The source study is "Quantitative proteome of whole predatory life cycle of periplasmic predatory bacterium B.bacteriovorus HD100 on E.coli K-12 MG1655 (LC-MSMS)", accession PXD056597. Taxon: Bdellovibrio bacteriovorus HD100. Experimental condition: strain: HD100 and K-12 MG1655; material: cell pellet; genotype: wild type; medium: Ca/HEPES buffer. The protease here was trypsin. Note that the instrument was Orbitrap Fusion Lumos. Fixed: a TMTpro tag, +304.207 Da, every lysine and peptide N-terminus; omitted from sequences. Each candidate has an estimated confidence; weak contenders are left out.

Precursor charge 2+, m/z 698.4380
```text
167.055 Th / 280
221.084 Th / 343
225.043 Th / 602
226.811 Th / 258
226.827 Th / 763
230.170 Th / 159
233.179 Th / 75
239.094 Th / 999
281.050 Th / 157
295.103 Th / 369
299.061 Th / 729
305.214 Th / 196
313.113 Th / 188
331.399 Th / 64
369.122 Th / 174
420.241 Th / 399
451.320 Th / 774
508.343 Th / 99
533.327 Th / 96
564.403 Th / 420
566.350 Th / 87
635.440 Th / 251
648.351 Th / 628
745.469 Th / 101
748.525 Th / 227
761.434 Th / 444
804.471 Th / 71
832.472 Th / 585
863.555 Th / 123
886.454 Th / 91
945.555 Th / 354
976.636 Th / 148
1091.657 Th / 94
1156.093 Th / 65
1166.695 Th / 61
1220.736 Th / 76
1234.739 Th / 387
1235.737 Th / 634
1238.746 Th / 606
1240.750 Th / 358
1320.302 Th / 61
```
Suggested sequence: DIDIALK - 0.65; or DIDLAIK - 0.35
The sequence fits with Ile and with Leu.
Neutral mass: 1394.861 Da
Labelled peaks, taking the likeliest candidate:
305.214: cleaved tag
420.241: b1
451.320: y1
533.327: b2
564.403: y2
635.440: y3
648.351: b3
748.525: y4
761.434: b4
832.472: b5
863.555: y5
945.555: b6
976.636: y6